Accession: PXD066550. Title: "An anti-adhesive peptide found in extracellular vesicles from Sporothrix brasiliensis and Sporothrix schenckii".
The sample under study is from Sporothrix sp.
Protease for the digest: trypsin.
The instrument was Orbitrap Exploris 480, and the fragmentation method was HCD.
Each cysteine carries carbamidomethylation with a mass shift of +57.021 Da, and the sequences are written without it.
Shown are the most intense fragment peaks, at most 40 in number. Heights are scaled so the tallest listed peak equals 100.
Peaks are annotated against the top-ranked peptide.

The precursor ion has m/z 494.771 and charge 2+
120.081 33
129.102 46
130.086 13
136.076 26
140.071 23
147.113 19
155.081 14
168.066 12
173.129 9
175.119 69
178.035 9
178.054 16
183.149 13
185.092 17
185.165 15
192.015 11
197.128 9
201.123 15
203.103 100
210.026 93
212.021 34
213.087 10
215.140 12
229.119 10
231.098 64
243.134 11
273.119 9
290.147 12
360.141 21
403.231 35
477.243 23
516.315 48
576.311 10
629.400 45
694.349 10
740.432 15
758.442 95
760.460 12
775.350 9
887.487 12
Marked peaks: 175.119 -> y1, 290.147 -> y2, 403.231 -> y3, 516.315 -> y4, 629.400 -> y5, 758.442 -> y6, 887.487 -> y7, 231.098 -> b2, 360.141 -> b3, 273.119 -> y2-NH3, 740.432 -> y6-H2O, 213.087 -> b2-H2O, 203.103 -> a2, 201.123 -> internal ID-CO, 215.140 -> internal EL-CO, 229.119 -> internal ID, 243.134 -> internal EL
Shortlist:
1. TEELLIDR [99%]
Modified residues: none; Elemental formula: C42H73N11O16; Monoisotopic mass: 987.5237 Da; Explained intensity: 55%; Backbone bonds with an ion: 7 of 7; Stretches of unproven order: none